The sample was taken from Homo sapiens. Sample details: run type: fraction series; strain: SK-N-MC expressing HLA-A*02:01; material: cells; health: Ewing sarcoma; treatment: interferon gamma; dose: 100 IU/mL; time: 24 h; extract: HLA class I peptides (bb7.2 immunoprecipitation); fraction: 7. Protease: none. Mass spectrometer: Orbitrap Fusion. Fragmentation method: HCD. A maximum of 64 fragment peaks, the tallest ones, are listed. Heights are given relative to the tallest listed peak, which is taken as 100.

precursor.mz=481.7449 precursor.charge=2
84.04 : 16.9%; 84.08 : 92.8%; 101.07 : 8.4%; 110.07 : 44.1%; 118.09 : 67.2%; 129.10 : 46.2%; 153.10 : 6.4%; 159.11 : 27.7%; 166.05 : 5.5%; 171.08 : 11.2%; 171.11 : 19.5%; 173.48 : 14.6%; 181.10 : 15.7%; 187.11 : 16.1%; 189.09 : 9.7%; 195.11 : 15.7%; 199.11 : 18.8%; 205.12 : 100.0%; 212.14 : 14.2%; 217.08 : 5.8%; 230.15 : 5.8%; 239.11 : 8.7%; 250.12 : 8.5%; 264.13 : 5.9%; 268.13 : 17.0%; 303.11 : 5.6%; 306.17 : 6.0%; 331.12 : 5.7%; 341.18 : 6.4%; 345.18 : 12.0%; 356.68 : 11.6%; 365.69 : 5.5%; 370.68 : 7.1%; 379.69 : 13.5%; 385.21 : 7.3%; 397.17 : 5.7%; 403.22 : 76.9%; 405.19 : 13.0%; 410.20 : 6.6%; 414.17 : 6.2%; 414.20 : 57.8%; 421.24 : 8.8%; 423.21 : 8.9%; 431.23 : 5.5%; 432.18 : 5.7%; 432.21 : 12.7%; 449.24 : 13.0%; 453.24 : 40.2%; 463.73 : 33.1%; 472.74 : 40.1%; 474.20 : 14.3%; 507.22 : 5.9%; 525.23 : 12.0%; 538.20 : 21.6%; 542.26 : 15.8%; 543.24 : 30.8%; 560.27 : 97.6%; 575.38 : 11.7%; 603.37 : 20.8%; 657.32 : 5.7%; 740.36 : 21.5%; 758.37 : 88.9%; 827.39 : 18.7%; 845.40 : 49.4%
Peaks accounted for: {"84.04": "imm Q-NH3", "84.08": "imm K-NH3", "101.07": "imm Q", "118.09": "y1", "171.08": "TS-H2O internal", "171.11": "PT-CO internal", "181.10": "PT-H2O internal", "187.11": "y2-H2O", "189.09": "TS internal", "199.11": "PT internal", "205.12": "y2", "212.14": "b2-H2O", "217.08": "TD internal", "230.15": "b2", "306.17": "y3", "331.12": "DSQ internal", "345.18": "b3", "370.68": "b7-H2O 2+", "379.69": "b7 2+", "385.21": "y4-H2O", "403.22": "y4", "414.20": "b4-H2O", "423.21": "b8 2+", "432.18": "TDSQ internal", "432.21": "b4", "472.74": "precursor-H2O 2+", "542.26": "b5-H2O", "543.24": "b5-NH3", "560.27": "b5", "657.32": "b6", "740.36": "b7-H2O", "758.37": "b7", "827.39": "b8-H2O", "845.40": "b8"}
Best match: KTDSQPTSV, probability 0.99
PTMs: none
Molecular formula: C39H67N11O17
Matched intensity: 69%
Bonds covered: 7 of 8
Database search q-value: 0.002
Source protein: Serine/threonine-protein kinase ATR (ATR, Q13535)
Position in protein: 58-66
Protein's organism: Homo sapiens
Precursor neutral mass: 961.475 Da
Order not fixed by the main ion series: K1-T2